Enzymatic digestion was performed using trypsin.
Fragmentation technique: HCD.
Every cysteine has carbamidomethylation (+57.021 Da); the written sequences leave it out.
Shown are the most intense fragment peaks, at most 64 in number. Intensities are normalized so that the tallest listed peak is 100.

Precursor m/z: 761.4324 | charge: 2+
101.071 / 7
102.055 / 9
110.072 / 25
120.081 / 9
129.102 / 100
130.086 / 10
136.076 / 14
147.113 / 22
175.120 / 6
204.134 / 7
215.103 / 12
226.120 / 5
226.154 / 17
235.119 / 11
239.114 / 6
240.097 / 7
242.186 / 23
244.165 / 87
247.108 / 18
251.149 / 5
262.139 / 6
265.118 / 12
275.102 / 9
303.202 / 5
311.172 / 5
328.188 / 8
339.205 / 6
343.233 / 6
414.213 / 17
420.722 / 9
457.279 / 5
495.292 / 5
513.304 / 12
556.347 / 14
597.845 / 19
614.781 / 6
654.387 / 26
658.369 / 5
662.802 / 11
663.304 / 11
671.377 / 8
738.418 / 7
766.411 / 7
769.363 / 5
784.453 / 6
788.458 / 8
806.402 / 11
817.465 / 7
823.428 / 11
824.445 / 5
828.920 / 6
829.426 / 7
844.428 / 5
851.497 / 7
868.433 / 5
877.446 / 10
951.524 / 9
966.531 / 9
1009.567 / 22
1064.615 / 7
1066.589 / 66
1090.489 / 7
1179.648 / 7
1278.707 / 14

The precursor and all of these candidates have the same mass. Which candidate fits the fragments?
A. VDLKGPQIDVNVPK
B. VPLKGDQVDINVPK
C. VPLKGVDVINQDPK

Choice A, VDLKGPQIDVNVPK.

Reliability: 99%
Peak labels: Imm-Q = 101.071, y1-H2O+ = 129.102, y1-NH3+ = 130.086, y1+ = 147.113, b2+ = 215.103, internal-PQ = 226.120, y2-H2O+ = 226.154, internal-LK = 242.186, y2+ = 244.165, internal-NVP = 311.172, b3+ = 328.188, internal-PQI = 339.205, y3+ = 343.233, y4+ = 457.279, b5-H2O+ = 495.292, b5+ = 513.304, y5+ = 556.347, y11++ = 597.845, y12++ = 654.387, y6+ = 671.377, b7+ = 738.418, y7+ = 784.453, b8+ = 851.497, b9+ = 966.531, y9+ = 1009.567, y10+ = 1066.589, b11+ = 1179.648, b12+ = 1278.707